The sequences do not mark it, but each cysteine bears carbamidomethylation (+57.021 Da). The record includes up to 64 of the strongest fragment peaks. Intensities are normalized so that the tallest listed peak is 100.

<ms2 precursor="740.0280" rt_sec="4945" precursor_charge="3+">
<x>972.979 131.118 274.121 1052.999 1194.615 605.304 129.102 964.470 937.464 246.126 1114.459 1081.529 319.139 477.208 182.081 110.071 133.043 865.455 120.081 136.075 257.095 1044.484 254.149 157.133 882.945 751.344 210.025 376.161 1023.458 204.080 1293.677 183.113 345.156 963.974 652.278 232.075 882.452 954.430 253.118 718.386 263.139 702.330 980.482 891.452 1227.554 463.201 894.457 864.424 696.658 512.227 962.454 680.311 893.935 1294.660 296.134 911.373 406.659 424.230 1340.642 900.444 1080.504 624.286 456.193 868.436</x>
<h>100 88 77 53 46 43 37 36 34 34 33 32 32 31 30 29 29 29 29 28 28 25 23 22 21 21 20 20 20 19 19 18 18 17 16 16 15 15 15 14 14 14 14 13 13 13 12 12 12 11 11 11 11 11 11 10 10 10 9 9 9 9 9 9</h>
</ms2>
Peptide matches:
1. ICASNQNHVLTDFIKTGHY: 0.99
Mods: only the fixed ones; Formula: C97H148N28O30S; Calculated monoisotopic mass: 2217.0637 Da; Explained intensity: 60%; Cleavages seen: 14 of 18; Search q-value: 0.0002; Protein's organism: Homo sapiens; Order taken from the database: S4-H8
Identified fragments: imm(H) at 110.071, imm(F) at 120.081, imm(C(cam)) at 133.043, imm(Y) at 136.075, y1 at 182.081, CA-CO internal at 204.080, CA internal at 232.075, a2 at 246.126, b2 at 274.121, TGH internal at 296.134, y2 at 319.139, b3 at 345.156, y3 at 376.161, y7-H2O++ at 424.230, b8++ at 463.201, y4 at 477.208, y5 at 605.304, y18+++ at 702.330, y6 at 718.386, y7 at 865.455, y16++ at 937.464, y17-H2O++ at 963.974, y17-NH3++ at 964.470, y17++ at 972.979, y8 at 980.482, y18-NH3++ at 1044.484, y18++ at 1052.999, y9 at 1081.529, y10 at 1194.615, y11 at 1293.677

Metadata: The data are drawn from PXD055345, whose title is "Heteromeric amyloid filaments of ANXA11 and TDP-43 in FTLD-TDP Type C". The biological source of the sample is Homo sapiens. Conditions of this sample: material: prefrontal cortex, sarkosyl-insoluble filament extract; clinical group: FTLD-TDP type C; extract: sarkosyl-insoluble, chymotrypsin digest; fraction: 2. The digest was prepared with chymotrypsin. Note that the data were acquired on Q Exactive Plus with HCD fragmentation.